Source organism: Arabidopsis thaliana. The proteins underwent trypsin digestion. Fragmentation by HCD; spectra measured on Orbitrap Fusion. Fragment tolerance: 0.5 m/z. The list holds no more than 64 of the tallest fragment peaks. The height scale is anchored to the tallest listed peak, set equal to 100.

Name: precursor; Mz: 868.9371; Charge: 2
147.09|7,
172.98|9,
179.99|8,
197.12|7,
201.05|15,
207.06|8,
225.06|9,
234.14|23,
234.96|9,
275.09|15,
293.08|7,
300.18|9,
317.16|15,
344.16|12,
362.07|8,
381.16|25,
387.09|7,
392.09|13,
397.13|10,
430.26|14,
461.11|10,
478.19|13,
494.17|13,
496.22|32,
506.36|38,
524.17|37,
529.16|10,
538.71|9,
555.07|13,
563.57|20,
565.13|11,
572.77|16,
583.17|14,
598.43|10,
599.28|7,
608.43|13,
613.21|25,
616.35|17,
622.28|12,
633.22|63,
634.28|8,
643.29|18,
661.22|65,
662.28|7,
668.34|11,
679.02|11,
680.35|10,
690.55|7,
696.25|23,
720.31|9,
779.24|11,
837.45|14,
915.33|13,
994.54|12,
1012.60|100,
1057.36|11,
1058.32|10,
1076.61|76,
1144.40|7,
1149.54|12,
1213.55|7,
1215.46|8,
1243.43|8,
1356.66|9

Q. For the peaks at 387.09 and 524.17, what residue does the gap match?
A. Observed 137.08, residue mass 137.06, matched to histidine (H).

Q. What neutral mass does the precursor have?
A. Neutral mass: 1735.860 Da; formula: (m/z − 1.00728) × 2.

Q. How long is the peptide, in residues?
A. 16 residues in total.

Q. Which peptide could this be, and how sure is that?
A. SLVSHHPPSDSVLM(ox)SK (confidence 99%)

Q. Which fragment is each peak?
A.
| m/z | ion |
|---|---|
| 147.09 | y1 |
| 172.98 | a2 |
| 201.05 | b2 |
| 234.14 | y2 |
| 300.18 | b3 |
| 381.16 | y3 |
| 387.09 | b4 |
| 494.17 | y4 |
| 496.22 | a5 |
| 506.36 | b5-H2O |
| 524.17 | b5 |
| 529.16 | b10²⁺ |
| 538.71 | y10²⁺ |
| 572.77 | b11²⁺ |
| 622.28 | b12²⁺ |
| 633.22 | a6 |
| 643.29 | b6-H2O |
| 661.22 | b6 |
| 679.02 | b13²⁺ |
| 680.35 | y6 |
| 837.45 | b8-H2O |
| 1057.36 | b10 |
| 1076.61 | y10 |
| 1144.40 | b11 |
| 1213.55 | y11 |
| 1243.43 | b12 |
| 1356.66 | b13 |

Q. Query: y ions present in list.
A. y1, y2, y3, y4, y6, y10 and y11.

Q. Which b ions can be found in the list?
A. b2, b3, b4, b5, b6, b10, b11, b12 and b13.

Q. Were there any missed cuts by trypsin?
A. No missed cleavages.